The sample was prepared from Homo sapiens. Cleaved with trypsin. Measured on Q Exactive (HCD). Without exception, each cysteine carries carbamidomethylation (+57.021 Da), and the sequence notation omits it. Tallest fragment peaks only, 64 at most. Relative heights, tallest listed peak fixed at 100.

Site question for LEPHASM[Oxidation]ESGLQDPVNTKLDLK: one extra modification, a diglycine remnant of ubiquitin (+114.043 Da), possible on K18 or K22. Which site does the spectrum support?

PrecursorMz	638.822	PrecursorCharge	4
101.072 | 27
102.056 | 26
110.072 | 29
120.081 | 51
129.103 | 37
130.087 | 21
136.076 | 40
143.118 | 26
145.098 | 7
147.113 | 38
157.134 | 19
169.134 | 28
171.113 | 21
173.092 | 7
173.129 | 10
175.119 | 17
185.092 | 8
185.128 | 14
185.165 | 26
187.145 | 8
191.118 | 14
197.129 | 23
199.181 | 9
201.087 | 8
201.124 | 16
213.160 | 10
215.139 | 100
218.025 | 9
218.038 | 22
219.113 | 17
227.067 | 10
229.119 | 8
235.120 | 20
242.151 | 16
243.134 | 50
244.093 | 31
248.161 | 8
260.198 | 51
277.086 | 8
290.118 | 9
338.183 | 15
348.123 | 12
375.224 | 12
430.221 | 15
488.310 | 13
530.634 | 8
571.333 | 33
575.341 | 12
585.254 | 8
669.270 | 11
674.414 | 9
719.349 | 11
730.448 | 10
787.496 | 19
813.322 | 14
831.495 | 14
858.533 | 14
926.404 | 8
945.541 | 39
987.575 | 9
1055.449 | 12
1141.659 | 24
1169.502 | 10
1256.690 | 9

Ion evidence (y1 at 147.113, y2 at 260.198 and y4 at 488.310) fits K18, not K22. Modification site K18, peptide LEPHASM[Oxidation]ESGLQDPVNTK[GG]LDLK.

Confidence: 0.99
Fragment ions:
147.113	y1
260.198	y2
375.224	y3
488.310	y4
730.448	y5
831.495	y6
945.541	y7
1141.659	y9
571.333	y9²⁺
1256.690	y10
243.134	b2
1055.449	b10
129.103	y1-H2O
130.087	y1-NH3
215.139	a2
669.270	internal-PHASM[Oxidation]E
101.072	immonium Q
102.056	immonium E
110.072	immonium H